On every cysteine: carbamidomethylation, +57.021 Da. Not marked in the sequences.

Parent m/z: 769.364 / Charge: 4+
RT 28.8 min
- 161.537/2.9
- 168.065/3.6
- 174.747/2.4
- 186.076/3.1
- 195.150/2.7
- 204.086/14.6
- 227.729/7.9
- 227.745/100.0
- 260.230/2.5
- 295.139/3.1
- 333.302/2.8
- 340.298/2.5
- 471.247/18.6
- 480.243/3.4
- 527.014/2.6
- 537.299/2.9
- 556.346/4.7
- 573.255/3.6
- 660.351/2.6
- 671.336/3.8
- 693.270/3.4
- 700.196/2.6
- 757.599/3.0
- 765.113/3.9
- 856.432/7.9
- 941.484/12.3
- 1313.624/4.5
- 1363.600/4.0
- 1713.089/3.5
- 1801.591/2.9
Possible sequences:
1. ATQSPSVSSSSSGAEPSTLGGGGGSPGACPALGAK, probability 0.60
Ion assignments:
471.247 y_10(2+)
941.484 y_10
856.432 y_20(2+)
556.346 y_6
1313.624 y_16
1363.600 b_15
765.113 parent-NH3(4+)
671.336 b_7

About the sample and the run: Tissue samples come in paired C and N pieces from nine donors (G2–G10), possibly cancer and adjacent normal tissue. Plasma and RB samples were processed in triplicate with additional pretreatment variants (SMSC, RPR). Protease: trypsin. Tandem mass spectra were obtained by HCD.